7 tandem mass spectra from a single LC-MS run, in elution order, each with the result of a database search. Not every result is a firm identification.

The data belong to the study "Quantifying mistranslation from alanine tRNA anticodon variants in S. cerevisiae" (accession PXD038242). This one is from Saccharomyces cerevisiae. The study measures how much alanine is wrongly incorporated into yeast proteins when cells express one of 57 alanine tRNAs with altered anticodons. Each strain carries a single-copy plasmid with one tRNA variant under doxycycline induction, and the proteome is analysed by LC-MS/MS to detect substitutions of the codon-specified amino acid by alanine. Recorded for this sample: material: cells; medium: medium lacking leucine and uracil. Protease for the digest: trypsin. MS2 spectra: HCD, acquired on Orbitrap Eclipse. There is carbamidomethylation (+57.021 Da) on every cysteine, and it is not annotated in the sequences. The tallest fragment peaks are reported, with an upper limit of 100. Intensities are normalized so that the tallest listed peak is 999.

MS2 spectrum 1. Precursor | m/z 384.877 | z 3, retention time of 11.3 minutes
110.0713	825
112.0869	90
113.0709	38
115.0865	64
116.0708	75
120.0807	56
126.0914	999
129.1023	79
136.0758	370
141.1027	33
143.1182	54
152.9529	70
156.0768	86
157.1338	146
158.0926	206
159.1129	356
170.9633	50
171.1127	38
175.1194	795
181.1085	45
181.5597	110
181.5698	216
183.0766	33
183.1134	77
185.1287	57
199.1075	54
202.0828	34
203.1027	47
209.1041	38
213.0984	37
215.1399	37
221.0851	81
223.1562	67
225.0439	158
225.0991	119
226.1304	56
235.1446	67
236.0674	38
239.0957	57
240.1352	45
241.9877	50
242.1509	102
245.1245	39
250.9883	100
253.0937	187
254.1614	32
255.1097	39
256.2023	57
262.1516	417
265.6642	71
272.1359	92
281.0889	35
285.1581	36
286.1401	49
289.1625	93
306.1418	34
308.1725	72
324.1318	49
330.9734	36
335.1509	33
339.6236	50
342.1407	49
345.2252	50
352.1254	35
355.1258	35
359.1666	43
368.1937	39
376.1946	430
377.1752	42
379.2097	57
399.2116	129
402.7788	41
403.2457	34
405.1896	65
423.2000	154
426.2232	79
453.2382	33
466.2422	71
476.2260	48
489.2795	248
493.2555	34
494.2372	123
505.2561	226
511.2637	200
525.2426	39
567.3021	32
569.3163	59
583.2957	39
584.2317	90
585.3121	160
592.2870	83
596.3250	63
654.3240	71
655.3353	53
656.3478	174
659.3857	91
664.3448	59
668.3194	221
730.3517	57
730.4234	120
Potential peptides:
1. K(+42.01)DHAK(+42.01)ISNR	probable
Theoretical neutral mass: 1151.6047 Da | Backbone bonds with an ion: 7 of 8 | From protein: Golgin IMH1 (IMH1, Q06704)
Assignments:
  110.0713 imm. H
  112.0869 imm. R-NH3
  126.0914 imm. K(ac)-NH3
  143.1182 a1
  158.0926 y1-NH3
  175.1194 y1
  272.1359 y2-NH3
  286.1401 b2
  289.1625 y2
  324.1318 DHA internal
  359.1666 y3-NH3
  376.1946 y3
  379.2097 HAK(+42.01) internal
  405.1896 b3-H2O
  423.2000 b3
  466.2422 a4
  476.2260 b4-H2O
  489.2795 y4
  494.2372 b4
  659.3857 y5
  664.3448 b5
  730.4234 y6

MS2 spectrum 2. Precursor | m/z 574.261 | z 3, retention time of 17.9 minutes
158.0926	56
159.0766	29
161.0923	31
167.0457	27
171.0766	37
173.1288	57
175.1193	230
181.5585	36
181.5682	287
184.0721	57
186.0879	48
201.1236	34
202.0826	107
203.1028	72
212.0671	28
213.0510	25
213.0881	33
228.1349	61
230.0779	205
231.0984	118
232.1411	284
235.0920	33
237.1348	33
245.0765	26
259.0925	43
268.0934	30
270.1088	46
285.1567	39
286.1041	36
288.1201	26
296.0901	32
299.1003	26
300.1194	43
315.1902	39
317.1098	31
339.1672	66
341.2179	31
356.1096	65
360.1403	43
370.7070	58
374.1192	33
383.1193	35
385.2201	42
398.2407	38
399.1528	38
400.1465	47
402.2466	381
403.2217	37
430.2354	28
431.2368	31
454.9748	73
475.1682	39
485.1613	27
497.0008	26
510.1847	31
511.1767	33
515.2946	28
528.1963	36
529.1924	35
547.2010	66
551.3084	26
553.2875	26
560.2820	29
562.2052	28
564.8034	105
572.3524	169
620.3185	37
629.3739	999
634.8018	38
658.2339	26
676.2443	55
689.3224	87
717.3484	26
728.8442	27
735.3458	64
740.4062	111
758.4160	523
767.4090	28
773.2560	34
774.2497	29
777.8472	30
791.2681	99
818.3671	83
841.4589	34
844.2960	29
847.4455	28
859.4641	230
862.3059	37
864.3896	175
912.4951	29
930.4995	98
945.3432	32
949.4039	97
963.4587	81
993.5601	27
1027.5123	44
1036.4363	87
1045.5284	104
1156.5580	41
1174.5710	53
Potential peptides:
1. NDSTEEDATEGK(+42.01)K(+42.01)GR	probable
Theoretical neutral mass: 1719.7548 Da | Backbone bonds with an ion: 12 of 14 | From protein: Phosphatidylserine decarboxylase proenzyme 1, mitochondrial (PSD1, P39006)
Assignments:
  158.0926 y1-NH3
  175.1193 y1
  202.0826 a2
  203.1028 TE-CO internal
  212.0671 b2-H2O
  213.0510 b2-NH3
  213.0881 TE-H2O internal
  228.1349 GK(+42.01) internal
  230.0779 b2
  231.0984 TE internal
  232.1411 y2
  245.0765 ED internal
  259.0925 EE internal
  270.1088 DAT-H2O internal
  288.1201 DAT internal
  299.1003 b3-H2O
  315.1902 y5²⁺
  317.1098 b3
  341.2179 K(+42.01)K(+42.01) internal
  356.1096 EED-H2O internal
  360.1403 TEE internal
  370.7070 y6-H2O²⁺
  374.1192 EED internal
  385.2201 y3-NH3
  398.2407 GK(+42.01)K(+42.01) internal
  400.1465 b4-H2O
  402.2466 y3
  430.2354 y7²⁺
  475.1682 TEED internal
  529.1924 b5-H2O
  547.2010 b5
  572.3524 y4
  629.3739 y5
  658.2339 b6-H2O
  676.2443 b6
  740.4062 y6-H2O
  758.4160 y6
  773.2560 b7-H2O
  774.2497 b7-NH3
  791.2681 b7
  841.4589 y7-H2O
  844.2960 b8-H2O
  859.4641 y7
  862.3059 b8
  912.4951 y8-H2O
  930.4995 y8
  945.3432 b9-H2O
  1027.5123 y9-H2O
  1045.5284 y9
  1156.5580 y10-H2O
  1174.5710 y10

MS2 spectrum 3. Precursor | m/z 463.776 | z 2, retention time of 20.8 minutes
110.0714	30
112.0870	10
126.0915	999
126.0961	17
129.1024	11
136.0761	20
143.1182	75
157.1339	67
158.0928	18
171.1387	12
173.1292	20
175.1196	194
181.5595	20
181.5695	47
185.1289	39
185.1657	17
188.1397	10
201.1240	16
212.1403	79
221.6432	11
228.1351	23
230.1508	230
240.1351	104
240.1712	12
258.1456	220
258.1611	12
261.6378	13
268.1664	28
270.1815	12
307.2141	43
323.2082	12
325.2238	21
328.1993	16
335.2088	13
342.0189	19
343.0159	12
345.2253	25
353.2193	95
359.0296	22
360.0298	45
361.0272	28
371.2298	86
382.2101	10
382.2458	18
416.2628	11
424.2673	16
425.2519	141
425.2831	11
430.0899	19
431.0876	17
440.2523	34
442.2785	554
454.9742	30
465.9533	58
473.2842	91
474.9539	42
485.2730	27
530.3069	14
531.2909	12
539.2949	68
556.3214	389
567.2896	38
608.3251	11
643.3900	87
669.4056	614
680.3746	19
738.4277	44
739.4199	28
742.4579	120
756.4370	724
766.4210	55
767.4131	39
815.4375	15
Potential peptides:
1. K(+42.01)SLNPK(+42.01)R	probable
Theoretical neutral mass: 925.5345 Da | Backbone bonds with an ion: 6 of 6 | From protein: Methylenetetrahydrofolate reductase 2 (MET13, P53128)
Assignments:
  112.0870 imm. R-NH3
  126.0915 imm. K(ac)-NH3
  143.1182 a1
  158.0928 y1-NH3
  173.1292 SL-CO internal
  175.1196 y1
  201.1240 SL internal
  228.1351 LN internal
  230.1508 a2
  240.1351 b2-H2O
  240.1712 PK(+42.01)-CO internal
  258.1456 b2
  268.1664 PK(+42.01) internal
  328.1993 y2-NH3
  335.2088 y5²⁺
  345.2253 y2
  353.2193 b3-H2O
  371.2298 b3
  382.2101 NPK(+42.01) internal
  424.2673 y3-H2O
  425.2519 y3-NH3
  442.2785 y3
  485.2730 b4
  539.2949 y4-NH3
  556.3214 y4
  669.4056 y5
  738.4277 y6-H2O
  756.4370 y6

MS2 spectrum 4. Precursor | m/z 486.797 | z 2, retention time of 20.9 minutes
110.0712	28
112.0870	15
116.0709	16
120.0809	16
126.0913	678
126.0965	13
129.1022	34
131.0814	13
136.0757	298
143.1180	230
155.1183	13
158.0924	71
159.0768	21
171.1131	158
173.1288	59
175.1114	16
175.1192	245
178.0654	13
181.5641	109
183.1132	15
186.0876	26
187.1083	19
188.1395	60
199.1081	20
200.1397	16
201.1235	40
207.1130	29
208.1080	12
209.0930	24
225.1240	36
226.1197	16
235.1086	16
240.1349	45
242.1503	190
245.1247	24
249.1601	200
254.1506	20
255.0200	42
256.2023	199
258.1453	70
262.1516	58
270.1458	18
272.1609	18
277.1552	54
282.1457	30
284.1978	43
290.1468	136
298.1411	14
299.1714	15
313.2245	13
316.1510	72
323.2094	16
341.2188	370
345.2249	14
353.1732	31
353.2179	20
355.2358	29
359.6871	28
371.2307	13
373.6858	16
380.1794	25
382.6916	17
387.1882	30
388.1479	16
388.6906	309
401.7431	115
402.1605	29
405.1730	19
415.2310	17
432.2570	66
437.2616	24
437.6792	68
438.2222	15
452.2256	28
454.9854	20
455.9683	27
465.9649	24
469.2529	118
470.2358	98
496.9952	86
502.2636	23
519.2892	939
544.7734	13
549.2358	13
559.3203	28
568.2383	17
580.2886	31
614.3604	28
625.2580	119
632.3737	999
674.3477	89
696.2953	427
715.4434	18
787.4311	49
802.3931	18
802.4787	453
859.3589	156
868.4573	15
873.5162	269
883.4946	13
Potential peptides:
1. VAK(+42.01)ISK(+42.01)SR	probable
Theoretical neutral mass: 971.5764 Da | Backbone bonds with an ion: 7 of 7 | From protein: DNA repair/transcription protein MET18/MMS19 (MET18, P40469)
Assignments:
  112.0870 imm. R-NH3
  126.0913 imm. K(ac)-NH3
  143.1180 a2
  158.0924 y1-NH3
  171.1131 b2
  173.1288 IS-CO internal
  175.1192 y1
  183.1132 IS-H2O internal
  201.1235 IS internal
  240.1349 SK(+42.01)-H2O internal
  242.1503 AK(+42.01) internal
  245.1247 y2-NH3
  256.2023 K(+42.01)I-CO internal
  258.1453 SK(+42.01) internal
  262.1516 y2
  284.1978 K(+42.01)I internal
  313.2245 a3
  323.2094 b3-H2O
  341.2188 b3
  353.2179 K(+42.01)IS-H2O internal
  355.2358 AK(+42.01)I internal
  371.2307 K(+42.01)IS internal
  401.7431 y6²⁺
  415.2310 y3-NH3
  432.2570 y3
  437.2616 y7²⁺
  502.2636 y4-NH3
  519.2892 y4
  614.3604 y5-H2O
  632.3737 y5
  802.4787 y6
  873.5162 y7

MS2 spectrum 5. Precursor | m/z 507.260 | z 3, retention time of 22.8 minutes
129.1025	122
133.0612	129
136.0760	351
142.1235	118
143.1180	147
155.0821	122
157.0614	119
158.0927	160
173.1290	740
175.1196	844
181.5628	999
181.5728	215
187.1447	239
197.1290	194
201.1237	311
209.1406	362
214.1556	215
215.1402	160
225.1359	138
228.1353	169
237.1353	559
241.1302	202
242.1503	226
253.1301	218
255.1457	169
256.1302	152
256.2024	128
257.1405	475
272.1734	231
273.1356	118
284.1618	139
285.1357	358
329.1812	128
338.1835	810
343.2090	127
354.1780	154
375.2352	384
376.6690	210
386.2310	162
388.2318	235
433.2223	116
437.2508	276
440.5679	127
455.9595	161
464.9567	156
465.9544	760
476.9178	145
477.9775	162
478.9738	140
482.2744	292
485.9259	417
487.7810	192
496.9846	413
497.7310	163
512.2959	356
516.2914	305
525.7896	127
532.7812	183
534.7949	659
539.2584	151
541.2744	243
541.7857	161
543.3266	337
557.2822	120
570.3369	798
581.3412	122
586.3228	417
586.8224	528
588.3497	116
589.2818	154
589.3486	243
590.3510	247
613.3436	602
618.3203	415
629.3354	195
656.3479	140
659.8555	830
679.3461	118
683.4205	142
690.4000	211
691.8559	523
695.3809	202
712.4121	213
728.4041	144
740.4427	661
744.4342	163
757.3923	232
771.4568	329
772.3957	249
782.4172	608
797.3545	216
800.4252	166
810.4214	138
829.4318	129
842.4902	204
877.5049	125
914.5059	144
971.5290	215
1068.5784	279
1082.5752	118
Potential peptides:
1. HFGM(+15.99)GPHK(+42.01)GK(+42.01)APR	probable
Theoretical neutral mass: 1518.7514 Da | Backbone bonds with an ion: 10 of 12 | From protein: Large ribosomal subunit protein eL18B (RPL18B, P0CX50)
Assignments:
  143.1180 imm. K(ac)
  158.0927 y1-NH3
  175.1196 y1
  255.1457 y2-NH3
  257.1405 a2
  272.1734 y2
  285.1357 b2
  343.2090 y3
  485.9259 precursor-CH4SO³⁺
  487.7810 y8²⁺
  516.2914 y9²⁺
  570.3369 y5
  586.3228 y11-CH4SO²⁺
  586.8224 y11-CH4SO²⁺ isotope
  589.2818 b10²⁺
  618.3203 y11²⁺
  659.8555 y12-CH4SO²⁺
  691.8559 y12²⁺
  740.4427 y6
  877.5049 y7

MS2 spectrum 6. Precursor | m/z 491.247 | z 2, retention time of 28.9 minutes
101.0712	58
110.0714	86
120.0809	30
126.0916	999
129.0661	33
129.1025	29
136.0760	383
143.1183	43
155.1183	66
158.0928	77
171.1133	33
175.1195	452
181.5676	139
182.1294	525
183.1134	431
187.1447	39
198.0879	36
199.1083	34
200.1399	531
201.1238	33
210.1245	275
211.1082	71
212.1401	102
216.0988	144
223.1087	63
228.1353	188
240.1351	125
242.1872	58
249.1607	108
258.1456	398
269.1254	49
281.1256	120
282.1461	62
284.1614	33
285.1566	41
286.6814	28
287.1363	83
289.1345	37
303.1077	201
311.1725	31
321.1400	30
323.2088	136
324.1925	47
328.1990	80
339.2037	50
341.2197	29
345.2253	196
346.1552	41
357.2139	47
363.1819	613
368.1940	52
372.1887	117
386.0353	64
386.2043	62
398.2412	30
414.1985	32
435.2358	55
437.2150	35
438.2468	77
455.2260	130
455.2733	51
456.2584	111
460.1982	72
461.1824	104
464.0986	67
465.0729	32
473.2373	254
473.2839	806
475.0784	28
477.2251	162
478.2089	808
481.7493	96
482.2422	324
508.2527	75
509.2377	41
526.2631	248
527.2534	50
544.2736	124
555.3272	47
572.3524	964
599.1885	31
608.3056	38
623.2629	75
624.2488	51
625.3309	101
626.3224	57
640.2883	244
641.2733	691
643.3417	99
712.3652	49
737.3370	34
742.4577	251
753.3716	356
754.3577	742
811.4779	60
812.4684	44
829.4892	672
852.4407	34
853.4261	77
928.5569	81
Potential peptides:
1. QVLYN(+0.98)GMR	secure
Theoretical neutral mass: 980.4750 Da | Backbone bonds with an ion: 6 of 7 | From protein: Arginine--tRNA ligase, cytoplasmic (YDR341C, Q05506)
Assignments:
  101.0712 a1
  136.0760 imm. Y
  158.0928 y1-NH3
  175.1195 y1
  200.1399 a2
  210.1245 b2-H2O
  211.1082 b2-NH3
  228.1353 b2
  289.1345 y2-NH3
  321.1400 y5²⁺
  323.2088 b3-H2O
  324.1925 b3-NH3
  341.2197 b3
  346.1552 y3-NH3
  363.1819 y3
  460.1982 y4-H2O
  461.1824 y4-NH3
  478.2089 y4
  482.2422 precursor-H2O²⁺
  624.2488 y5-NH3
  641.2733 y5
  737.3370 y6-NH3
  754.3577 y6
  853.4261 y7

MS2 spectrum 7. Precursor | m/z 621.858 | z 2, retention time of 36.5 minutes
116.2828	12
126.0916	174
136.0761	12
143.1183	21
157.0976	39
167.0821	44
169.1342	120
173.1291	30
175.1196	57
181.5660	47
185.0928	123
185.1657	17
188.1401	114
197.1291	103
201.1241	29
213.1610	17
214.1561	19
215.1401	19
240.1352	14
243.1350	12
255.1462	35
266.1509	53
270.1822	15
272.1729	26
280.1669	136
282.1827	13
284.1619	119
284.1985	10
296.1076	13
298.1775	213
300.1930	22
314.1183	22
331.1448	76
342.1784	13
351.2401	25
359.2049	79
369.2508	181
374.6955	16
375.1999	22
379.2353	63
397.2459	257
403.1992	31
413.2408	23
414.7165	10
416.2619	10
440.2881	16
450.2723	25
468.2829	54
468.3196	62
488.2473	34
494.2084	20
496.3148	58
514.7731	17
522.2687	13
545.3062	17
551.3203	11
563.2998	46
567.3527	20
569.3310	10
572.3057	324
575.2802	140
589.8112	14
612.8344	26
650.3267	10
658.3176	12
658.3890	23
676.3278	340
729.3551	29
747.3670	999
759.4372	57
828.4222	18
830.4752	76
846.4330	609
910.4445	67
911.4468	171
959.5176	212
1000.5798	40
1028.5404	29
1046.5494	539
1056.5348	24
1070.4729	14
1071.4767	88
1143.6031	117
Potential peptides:
1. LEK(+42.01)ATLEK(+42.01)AR	uncertain
Assignments:
  126.0916 imm. K(ac)-NH3
  143.1183 imm. K(ac)
  175.1196 y1
  215.1401 a2
  243.1350 b2
  284.1619 b5-H2O²⁺
  413.2408 b3
  416.2619 y3
  545.3062 y4
  658.3890 y5
  759.4372 y6
  830.4752 y7
  1000.5798 y8